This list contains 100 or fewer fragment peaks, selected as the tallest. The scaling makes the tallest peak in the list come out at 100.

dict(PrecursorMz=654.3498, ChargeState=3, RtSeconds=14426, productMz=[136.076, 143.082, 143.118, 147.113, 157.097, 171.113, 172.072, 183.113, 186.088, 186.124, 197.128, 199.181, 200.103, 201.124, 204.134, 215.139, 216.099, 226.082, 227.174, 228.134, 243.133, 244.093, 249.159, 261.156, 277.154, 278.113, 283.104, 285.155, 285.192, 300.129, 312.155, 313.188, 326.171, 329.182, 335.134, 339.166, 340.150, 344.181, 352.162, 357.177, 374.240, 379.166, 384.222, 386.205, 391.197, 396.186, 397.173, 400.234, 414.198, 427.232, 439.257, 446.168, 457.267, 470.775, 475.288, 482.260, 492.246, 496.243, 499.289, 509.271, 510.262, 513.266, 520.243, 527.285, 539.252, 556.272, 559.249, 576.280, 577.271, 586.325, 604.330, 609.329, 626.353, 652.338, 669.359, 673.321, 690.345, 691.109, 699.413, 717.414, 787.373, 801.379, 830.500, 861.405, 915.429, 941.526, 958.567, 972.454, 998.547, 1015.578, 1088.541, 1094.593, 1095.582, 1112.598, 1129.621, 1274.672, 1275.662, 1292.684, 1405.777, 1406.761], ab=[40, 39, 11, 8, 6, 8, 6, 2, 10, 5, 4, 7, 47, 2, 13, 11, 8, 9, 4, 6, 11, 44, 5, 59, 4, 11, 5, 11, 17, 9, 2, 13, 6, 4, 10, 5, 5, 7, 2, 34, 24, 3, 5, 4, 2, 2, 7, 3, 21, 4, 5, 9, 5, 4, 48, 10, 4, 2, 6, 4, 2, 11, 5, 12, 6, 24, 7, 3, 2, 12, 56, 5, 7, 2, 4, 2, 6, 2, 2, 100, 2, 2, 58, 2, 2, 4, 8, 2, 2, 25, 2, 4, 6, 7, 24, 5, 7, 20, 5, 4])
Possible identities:
#1 [+43.0058]-VGLNELYNGQILETIGGK - 99%
PTMs: carbamylation on the N-terminus
Chemical formula: C86H141N23O29
Bonds covered: 17 of 17
Organism: Homo sapiens
Assigned peaks:
y7	717.414
y3	261.156
y8	830.500
y6	604.330
y5	475.288
b2	200.103
internal NE	244.093
Imm-Y	136.076
b1	143.082
internal LNE	357.177
y10	1015.578
y4	374.240
b5	556.272
y11	1129.621
internal GLNE	414.198
y12	1292.684
a3	285.192
y2	204.134
b3	313.188
y6-H2O	586.325
internal EL	243.133
internal YN	278.113
internal TI	215.139
internal GL-CO	143.118
internal GLN	285.155
internal GQ	186.088
internal YNG	335.134
internal NE-H2O	226.082
internal NGQ	300.129
y9	958.567
y1	147.113
internal NE-CO	216.099
internal GL	171.113
y12-NH3	1275.662
y11-NH3	1112.598
internal IL-CO	199.181
internal LET	344.181
b5-NH3	539.252
internal LET-H2O	326.171
internal NG	172.072
internal LN	228.134
y10-H2O++	499.289
y13	1405.777
internal NELY	520.243
internal ILET	457.267
internal LY-CO	249.159
y12-H2O	1274.672
y2-H2O	186.124
internal LNE-H2O	339.166
y9-NH3	941.526
internal TI-H2O	197.128
b4	427.232
b6	669.359
internal TIGG	329.182
y9-H2O++	470.775
internal IL	227.174
internal LY	277.154
y10-NH3	998.547
internal LYN	391.197

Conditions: Source organism: Homo sapiens. Sample details: material: high-grade serous ovarian tumour tissue; clinical group: high-grade serous ovarian cancer. The proteins were cleaved with trypsin. The peptide ions were fragmented by HCD.